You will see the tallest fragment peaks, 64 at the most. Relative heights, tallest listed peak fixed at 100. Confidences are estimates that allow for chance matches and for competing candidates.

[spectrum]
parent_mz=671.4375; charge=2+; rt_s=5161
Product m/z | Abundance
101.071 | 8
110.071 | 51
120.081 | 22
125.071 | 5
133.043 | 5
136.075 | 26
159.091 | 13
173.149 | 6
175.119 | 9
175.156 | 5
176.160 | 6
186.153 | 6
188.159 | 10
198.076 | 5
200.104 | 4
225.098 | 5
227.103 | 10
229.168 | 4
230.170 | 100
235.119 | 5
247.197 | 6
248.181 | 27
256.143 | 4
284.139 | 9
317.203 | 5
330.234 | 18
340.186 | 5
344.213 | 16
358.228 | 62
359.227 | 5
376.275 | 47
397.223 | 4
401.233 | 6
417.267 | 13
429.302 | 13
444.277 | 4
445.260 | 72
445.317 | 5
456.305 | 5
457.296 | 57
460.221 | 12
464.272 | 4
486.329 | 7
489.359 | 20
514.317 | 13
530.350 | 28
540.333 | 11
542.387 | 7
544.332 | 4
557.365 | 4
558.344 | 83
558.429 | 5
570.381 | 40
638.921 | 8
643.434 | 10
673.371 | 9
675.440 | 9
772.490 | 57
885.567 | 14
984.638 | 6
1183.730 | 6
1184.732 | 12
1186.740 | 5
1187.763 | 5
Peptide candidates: {"(+229.16)-QVLPWLK(+229.16)": 0.99}
Mods: a TMT 6/10/11-plex tag on the N-terminus and a TMT 6/10/11-plex tag on K7
Formula: C60[13C]8H110N12[15N]2O13
Monoisotopic mass: 1340.8586 Da
Mass error: +1.4 ppm
Matched intensity: 44%
Bond coverage: 6 of 6
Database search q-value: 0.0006
Species: Bos taurus
Precursor neutral mass: 1340.860 Da
Annotation:
mz,ion
376.275,y1
489.359,y2
675.440,y3
772.490,y4
885.567,y5
984.638,y6
358.228,b1
457.296,b2
570.381,b3
330.234,a1
429.302,a2
542.387,a3
397.223,internal-LPW
101.071,Q immonium
159.091,W immonium
230.170,whole tag

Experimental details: Sample organism: Bos taurus. Sample details: strain: Holstein; material: blood plasma. Proteins were proteolysed with trypsin. Source instrument: Q Exactive Plus.